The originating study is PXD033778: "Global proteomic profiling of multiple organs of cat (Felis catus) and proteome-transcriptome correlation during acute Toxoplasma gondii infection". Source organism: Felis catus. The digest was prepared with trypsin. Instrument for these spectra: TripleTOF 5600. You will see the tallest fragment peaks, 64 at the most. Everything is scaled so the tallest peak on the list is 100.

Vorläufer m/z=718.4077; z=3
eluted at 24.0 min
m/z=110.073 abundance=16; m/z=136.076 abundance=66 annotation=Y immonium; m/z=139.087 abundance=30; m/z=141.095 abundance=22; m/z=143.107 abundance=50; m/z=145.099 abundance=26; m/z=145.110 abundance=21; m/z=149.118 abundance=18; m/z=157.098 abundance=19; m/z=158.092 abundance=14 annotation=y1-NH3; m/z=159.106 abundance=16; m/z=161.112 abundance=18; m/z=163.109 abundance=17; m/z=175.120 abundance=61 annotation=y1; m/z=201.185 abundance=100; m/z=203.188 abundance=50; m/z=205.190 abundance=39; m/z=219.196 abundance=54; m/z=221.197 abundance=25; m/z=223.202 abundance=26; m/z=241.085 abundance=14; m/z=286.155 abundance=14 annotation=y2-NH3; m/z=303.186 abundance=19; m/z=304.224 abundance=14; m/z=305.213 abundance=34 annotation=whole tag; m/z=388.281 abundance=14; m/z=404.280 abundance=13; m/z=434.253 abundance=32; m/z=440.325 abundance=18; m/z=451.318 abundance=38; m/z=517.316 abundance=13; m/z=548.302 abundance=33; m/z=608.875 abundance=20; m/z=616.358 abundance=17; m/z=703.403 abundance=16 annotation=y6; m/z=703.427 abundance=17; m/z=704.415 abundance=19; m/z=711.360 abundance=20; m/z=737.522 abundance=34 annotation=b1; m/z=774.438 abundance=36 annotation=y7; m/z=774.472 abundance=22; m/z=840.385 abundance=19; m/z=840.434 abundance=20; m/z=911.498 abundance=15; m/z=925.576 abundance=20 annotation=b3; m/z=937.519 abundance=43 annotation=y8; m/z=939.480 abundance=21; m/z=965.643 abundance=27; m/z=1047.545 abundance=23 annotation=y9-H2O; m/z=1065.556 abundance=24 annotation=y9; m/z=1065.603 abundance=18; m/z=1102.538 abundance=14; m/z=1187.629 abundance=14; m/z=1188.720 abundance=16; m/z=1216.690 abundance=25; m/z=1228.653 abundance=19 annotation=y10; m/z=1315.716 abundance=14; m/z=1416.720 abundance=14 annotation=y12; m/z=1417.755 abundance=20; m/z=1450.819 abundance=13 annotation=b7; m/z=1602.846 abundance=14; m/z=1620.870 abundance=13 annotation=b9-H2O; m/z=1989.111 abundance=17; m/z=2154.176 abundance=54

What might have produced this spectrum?
[iTRAQ8plex]-K[iTRAQ8plex]TSYQYASTVLQR (prob. 0.99)